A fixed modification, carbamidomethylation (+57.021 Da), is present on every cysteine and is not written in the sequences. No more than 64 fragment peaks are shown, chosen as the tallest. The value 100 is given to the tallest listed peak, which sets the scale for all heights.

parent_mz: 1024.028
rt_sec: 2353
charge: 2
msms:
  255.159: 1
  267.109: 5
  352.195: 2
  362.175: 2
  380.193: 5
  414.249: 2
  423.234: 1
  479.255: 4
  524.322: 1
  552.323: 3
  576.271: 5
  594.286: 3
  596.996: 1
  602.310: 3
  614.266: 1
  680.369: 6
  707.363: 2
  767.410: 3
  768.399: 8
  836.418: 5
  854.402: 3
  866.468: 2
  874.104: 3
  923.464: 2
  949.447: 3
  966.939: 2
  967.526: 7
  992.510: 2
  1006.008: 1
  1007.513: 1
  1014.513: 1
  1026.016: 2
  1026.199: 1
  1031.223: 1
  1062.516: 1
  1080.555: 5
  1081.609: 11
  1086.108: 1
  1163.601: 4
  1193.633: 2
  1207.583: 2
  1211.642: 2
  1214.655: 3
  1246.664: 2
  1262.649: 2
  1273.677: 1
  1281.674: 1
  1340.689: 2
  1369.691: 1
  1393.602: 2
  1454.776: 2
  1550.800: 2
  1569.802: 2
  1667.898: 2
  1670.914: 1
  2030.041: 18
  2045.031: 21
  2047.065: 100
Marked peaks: 423.234 [y3] | 680.369 [y6] | 767.410 [y7] | 866.468 [y8] | 967.526 [y9] | 1211.642 [y11] | 1340.689 [y12] | 1667.898 [y15] | 267.109 [b2] | 380.193 [b3] | 479.255 [b4] | 594.286 [b5] | 707.363 [b6] | 836.418 [b7] | 1080.555 [b9] | 1193.633 [y11-H2O] | 1550.800 [y14-H2O] | 576.271 [b5-H2O] | 949.447 [b8-H2O] | 1062.516 [b9-H2O] | 1262.649 [b11-H2O] | 352.195 [a3] | 2047.065 [p]
ID: EHIVDLEMLTVSSIGTFR (confidence 99%)
Chemical formula: C90H147N23O29S
Monoisotopic mass: 2046.0456 Da
Cleavages seen: 11 of 17
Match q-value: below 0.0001
Organism: Homo sapiens
Residues whose order the peaks leave open: E1-H2, M8-L9, S13-G15, T16-R18

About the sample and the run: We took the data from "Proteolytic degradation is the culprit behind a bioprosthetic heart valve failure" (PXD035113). Organism of origin: Homo sapiens. Protein cleavage by trypsin. Tandem mass spectra were obtained on maXis.